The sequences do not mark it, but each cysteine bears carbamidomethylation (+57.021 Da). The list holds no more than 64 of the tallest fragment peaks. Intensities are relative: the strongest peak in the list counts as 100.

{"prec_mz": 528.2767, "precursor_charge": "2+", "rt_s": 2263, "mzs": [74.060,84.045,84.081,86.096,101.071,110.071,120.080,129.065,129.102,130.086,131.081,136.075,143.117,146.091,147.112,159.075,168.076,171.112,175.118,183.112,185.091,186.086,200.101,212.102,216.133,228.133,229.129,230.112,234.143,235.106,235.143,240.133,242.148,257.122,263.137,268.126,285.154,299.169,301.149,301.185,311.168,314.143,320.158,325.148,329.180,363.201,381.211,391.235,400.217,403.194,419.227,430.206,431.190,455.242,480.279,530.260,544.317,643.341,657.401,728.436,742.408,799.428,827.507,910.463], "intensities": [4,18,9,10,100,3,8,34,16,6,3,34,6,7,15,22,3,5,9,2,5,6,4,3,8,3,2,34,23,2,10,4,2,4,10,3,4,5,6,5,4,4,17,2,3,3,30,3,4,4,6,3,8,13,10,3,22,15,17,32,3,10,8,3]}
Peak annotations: 147.11 y1 +K, 234.14 y2 +S, 381.21 y3 +F, 480.28 y4 +V, 643.34 y5 +Y, 742.41 y6 +V, 799.43 y7 +G, 400.22 y7^2+, 129.07 b2 +GA, 257.12 b3 +Q, 314.14 b4 +G, 129.10 y1-H2O, 130.09 y1-NH3, 216.13 y2-H2O, 363.20 y3-H2O, 910.46 y8-NH3, 455.24 y8-H2O^2+, 101.07 a2, 229.13 a3, 186.09 int. QG, 200.10 int. AQ, 235.11 int. FS, 235.14 int. VY-CO, 263.14 int. VY, 285.15 int. QGV, 320.16 int. GVY, 419.23 int. GVYV, 84.05 Imm-Q-NH3, 84.08 Imm-K-NH3, 120.08 Imm-F, 136.08 Imm-Y
Candidates:
1. GAQGVYVFSK (0.99)
Elemental formula: C49H74N12O14 | Calculated monoisotopic mass: 1054.5447 Da | Precursor mass error: -5.6 ppm | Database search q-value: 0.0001 | Protein match: Alginate export domain-containing protein (NITMOv2_4425, A0A0K2GIM6) | Protein's organism: Nitrospira moscoviensis | Order taken from the database: G1-A2
Another precursor seems to contribute: TGAVAIGQLAR, charge 2, m/z 528.81; its peaks: 159.08 b2, 175.12 y1, 230.11 b3, 329.18 b4, 544.32 y5, 657.40 y6, 728.44 y7, 827.51 y8

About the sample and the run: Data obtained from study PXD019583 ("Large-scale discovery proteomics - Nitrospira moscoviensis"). Sampled organism(s): Nitrospira moscoviensis. Recorded for this sample: run type: fraction series; strain: M-1; genome: NZ_CP011801.1; material: cells; medium: NOB mineral salts medium with nitrite; setting: membrane bioreactor, steady state; extract: soluble protein fraction, high pH reversed-phase fractionated; fraction: high pH fraction 4. The enzyme used for digestion was trypsin. Spectra were acquired on Q Exactive.